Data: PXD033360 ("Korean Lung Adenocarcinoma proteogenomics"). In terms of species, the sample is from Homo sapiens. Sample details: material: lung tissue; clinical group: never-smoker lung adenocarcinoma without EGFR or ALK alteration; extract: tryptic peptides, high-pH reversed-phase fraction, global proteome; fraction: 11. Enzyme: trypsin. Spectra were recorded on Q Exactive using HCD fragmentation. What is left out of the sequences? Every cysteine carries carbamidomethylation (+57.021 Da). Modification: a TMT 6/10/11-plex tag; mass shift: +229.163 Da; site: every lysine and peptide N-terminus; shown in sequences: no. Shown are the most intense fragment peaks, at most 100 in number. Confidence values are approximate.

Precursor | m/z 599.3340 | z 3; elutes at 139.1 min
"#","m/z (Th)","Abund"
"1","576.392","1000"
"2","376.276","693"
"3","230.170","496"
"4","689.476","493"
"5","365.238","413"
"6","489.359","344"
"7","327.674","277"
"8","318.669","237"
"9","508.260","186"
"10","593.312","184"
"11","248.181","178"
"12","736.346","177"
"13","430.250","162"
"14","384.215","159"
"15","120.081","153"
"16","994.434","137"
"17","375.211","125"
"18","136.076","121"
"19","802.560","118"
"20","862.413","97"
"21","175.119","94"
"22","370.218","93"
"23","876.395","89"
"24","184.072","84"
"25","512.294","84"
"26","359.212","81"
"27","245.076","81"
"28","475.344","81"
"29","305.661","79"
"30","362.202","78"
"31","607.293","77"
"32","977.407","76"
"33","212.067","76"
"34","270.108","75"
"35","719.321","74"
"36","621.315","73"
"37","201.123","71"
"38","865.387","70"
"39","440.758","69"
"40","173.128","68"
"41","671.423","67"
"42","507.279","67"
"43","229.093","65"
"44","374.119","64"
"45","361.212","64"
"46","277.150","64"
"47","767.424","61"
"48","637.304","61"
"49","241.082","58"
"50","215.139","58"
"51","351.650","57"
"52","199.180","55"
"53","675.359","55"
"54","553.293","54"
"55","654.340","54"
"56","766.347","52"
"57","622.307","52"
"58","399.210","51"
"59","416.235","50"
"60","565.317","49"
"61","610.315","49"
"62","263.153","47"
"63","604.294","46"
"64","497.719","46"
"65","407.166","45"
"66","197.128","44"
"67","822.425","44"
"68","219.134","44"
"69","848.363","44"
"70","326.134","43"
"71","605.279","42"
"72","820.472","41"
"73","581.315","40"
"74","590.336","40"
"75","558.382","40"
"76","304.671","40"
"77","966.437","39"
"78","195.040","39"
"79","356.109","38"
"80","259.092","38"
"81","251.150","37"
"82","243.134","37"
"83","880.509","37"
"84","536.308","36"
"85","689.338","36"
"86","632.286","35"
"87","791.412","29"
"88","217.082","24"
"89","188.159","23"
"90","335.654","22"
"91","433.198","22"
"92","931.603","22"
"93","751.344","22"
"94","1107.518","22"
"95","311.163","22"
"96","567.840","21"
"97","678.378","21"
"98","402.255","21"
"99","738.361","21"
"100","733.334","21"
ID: NNYDEEIISLK
ID confidence: near certain
Modified residues: only the fixed ones | Formula: C74[13C]8H132N16[15N]2O26 | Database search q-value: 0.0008 | Source protein: Desmoplakin (DSP, P15924) | Residues: 1353-1363 | Observed mass: 1794.980 Da
Annotated peaks: {"376.28": "y1", "489.36": "y2", "576.39": "y3", "689.48": "y4", "802.56": "y5", "931.60": "y6", "621.32": "b3", "736.35": "b4", "865.39": "b5", "994.43": "b6", "1107.52": "b7", "558.38": "y3-H2O", "604.29": "b3-NH3", "719.32": "b4-NH3", "848.36": "b5-NH3", "977.41": "b6-NH3", "966.44": "a6", "356.11": "int. DEE-H2O", "374.12": "int. DEE", "136.08": "imm Y", "230.17": "whole tag"}